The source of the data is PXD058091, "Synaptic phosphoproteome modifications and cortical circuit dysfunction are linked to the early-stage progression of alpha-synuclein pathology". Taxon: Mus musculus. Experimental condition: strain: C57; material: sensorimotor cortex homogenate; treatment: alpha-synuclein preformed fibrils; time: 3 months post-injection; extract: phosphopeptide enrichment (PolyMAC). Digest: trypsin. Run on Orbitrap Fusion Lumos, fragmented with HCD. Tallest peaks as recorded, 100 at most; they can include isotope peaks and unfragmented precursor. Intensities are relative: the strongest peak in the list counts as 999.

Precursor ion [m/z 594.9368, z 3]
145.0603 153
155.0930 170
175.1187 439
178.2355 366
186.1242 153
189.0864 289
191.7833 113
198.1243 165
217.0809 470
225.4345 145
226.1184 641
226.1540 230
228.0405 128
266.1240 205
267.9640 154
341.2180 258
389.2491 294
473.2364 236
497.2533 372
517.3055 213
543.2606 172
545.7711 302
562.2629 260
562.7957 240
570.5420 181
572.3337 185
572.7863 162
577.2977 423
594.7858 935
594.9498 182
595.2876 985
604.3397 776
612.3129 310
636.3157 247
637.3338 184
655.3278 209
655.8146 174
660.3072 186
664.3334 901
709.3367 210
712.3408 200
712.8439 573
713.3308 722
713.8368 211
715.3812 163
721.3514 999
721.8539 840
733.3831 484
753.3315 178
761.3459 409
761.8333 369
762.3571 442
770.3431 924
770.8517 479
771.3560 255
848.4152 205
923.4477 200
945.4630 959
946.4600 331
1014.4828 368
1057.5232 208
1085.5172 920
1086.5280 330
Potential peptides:
1) GSVNGGKAS[+79.9663]PDESQTLR (prob. 99%)
Modified residues: phosphorylation on S9
Chemical formula: C68H116N23O31P
Matched intensity: 59%
Source protein: Disks large-associated protein 1 (Dlgap1, Q9D415)
Organism: Mus musculus
Neutral mass: 1781.789 Da
Residues whose order the peaks leave open: G1-S2, G5-S9, T15-L16
Fragment matches:
175.1187	y_1
389.2491	y_3
517.3055	y_4
604.3397	y_5
733.3831	y_6
848.4152	y_7
945.4630	y_8
473.2364	y_8++
713.3308	y_13++
770.3431	y_14++
145.0603	b_2
186.1242	y_3-H2O++
715.3812	y_6-H2O
1014.4828	y_9-H3PO4
1085.5172	y_10-H3PO4
543.2606	y_10-H3PO4++
664.3334	y_13-H3PO4++
721.3514	y_14-H3PO4++
761.3459	y_14-H2O++
761.8333	y_14-NH3++
226.1184	b_3-H2O
189.0864	internal-ES-CO
217.0809	internal-ES
713.8368	y_13++ iso1
721.8539	y_14-H3PO4++ iso1
770.8517	y_14++ iso1
771.3560	y_14++ iso2
946.4600	y_8 iso1
1086.5280	y_10-H3PO4 iso1